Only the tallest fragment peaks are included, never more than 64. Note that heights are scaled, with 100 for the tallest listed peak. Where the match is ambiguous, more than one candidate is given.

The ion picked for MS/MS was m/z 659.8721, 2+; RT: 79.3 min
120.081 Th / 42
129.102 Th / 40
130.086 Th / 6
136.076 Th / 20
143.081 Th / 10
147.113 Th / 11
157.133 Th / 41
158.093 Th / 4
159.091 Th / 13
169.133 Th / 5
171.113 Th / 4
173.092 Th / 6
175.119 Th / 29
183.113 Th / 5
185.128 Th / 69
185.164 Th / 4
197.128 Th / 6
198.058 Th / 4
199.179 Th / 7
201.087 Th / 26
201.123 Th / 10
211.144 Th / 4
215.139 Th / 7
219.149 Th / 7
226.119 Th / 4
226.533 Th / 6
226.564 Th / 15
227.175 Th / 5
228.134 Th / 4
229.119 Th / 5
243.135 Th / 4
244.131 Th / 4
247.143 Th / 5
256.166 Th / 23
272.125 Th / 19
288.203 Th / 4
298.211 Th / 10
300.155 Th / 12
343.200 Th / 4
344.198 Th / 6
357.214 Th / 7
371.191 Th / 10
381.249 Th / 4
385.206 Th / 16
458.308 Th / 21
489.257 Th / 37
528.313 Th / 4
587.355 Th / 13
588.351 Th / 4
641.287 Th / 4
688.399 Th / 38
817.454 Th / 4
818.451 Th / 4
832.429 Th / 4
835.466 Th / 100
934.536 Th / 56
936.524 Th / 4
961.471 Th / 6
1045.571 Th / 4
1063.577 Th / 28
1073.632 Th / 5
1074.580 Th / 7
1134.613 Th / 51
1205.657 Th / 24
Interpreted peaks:
y1 +R: 175.119
y2 +I: 288.203
y4 +GL: 458.308
y5 +E: 587.355
y6 +T: 688.399
y7 +F: 835.466
y8 +V: 934.536
y9 +E: 1063.577
y10 +A: 1134.613
y11 +A: 1205.657
b2 +IA: 185.128
b3 +A: 256.166
b4 +E: 385.206
y1-NH3: 158.093
y7-H2O: 817.454
y9-H2O: 1045.571
a2: 157.133
a4: 357.214
internal AA: 143.081
internal GL: 171.113
internal AE-CO: 173.092
internal LI-CO: 199.179
internal AE: 201.087
internal EV-CO: 201.123
internal VF-CO: 219.149
internal LI: 227.175
internal EV: 229.119
internal VF: 247.143
internal AAE: 272.125
internal AEV: 300.155
internal AAEV: 371.191
immonium F: 120.081
y7-H2O+i: 818.451
Call: IAAEVFTEGLIR - confident
Modified residues: none
Chemical formula: C60H99N15O18
Precursor error: +0.3 ppm
Share of listed intensity explained: 73%
Bond coverage: 10 of 11
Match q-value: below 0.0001
Protein's organism: Fervidobacterium pennivorans
Neutral mass: 1317.730 Da
Termini: one end was not made by the enzyme

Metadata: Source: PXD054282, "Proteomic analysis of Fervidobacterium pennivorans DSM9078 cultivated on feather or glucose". Organism of origin: Fervidobacterium pennivorans DSM 9078. Recorded for this sample: strain: DSM 9078; genome: CP003260. The proteins had been digested by trypsin. MS used: Orbitrap Exploris 480.